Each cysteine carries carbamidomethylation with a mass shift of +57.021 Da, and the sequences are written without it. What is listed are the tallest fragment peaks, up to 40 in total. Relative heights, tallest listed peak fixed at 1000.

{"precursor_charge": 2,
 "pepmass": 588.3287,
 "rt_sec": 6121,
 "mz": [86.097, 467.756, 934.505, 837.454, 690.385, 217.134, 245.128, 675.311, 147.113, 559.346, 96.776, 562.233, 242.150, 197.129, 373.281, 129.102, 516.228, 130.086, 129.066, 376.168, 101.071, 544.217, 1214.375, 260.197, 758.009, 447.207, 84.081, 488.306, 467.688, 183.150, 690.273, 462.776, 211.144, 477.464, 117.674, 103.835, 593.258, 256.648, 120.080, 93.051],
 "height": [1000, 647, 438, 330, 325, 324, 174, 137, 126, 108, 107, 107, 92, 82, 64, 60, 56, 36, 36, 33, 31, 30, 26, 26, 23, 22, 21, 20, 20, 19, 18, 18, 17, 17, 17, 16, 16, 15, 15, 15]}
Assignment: GALPFMADLIK
Confidence: 99%
Lower-ranked matches: n/a
Formula: C55H90N12O14S
Calculated monoisotopic mass: 1174.6420 Da
Intensity explained: 87%
Source protein: Hypoxanthine-guanine phosphoribosyltransferase (hprT, P37472)
Precursor neutral mass: 1174.643 Da
Annotation: imm K-17 at 84.081 | imm L/I at 86.097 | a2 at 101.071 | imm F at 120.080 | b2 at 129.066 | y1-18 at 129.102 | y1-17 at 130.086 | y1 at 147.113 | int(LP-28) at 183.150 | int(LP) at 211.144 | int(PF-28) at 217.134 | b3 at 242.150 | int(PF) at 245.128 | y2 at 260.197 | y3 at 373.281 | int(PFM) at 376.168 | int(PFMA) at 447.207 | y8^2 at 467.756 | y4 at 488.306 | y5 at 559.346 | int(PFMAD) at 562.233 | y6 at 690.385 | y7 at 837.454 | y8 at 934.505

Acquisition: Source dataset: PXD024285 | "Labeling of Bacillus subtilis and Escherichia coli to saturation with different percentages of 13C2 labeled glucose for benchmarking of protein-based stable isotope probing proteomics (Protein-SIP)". Species in the dataset: Escherichia coli and Bacillus subtilis subsp. subtilis 6051-HGW. Sample details: strain: ATCC 6051; material: cells; medium: Bacillus minimal medium with glucose; treatment: glucose-2-13C labeling; dose: 0% 13C2 glucose (natural abundance). Digest: trypsin. Fragment spectra were generated by HCD and measured on Q Exactive Plus.